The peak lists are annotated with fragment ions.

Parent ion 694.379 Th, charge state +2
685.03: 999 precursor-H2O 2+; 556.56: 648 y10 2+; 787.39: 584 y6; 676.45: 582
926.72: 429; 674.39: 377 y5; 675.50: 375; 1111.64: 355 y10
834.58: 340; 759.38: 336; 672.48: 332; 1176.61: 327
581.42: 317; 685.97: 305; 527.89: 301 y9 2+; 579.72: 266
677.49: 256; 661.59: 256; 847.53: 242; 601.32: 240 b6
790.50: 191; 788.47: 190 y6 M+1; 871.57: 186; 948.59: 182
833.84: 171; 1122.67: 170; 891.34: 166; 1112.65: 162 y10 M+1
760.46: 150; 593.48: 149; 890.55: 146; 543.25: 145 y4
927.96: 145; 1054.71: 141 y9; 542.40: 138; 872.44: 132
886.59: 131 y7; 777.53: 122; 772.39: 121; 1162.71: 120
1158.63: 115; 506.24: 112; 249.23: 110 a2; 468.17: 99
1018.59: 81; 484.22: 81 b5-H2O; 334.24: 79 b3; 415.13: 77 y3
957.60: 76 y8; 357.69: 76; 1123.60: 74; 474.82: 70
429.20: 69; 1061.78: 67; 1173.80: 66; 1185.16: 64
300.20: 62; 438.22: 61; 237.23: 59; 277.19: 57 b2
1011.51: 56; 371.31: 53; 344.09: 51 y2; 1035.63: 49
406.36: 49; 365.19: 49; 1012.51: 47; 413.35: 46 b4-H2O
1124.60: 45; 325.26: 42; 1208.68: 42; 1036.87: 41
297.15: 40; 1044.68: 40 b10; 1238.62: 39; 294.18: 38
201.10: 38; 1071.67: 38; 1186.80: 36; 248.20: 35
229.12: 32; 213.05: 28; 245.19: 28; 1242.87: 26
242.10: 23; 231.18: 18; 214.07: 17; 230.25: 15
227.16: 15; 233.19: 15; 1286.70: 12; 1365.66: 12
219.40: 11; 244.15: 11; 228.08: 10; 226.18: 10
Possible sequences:
#1 YLGPAVLMQAYR[Label:13C(6)]: almost certain, 99%
Molecular formula: C58[13C]6H100N16O16S | Explained intensity: 36% | Bonds covered: 9 of 11

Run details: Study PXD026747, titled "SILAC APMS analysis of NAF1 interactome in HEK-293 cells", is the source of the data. The sample analysed here came from Homo sapiens. Experimental condition: strain: Flp-In T-REx 293; material: cells; time: 3 h induction. Protein digestion was performed with trypsin. Instrument used: LTQ Orbitrap Elite. Fragment tolerance: 0.5 m/z.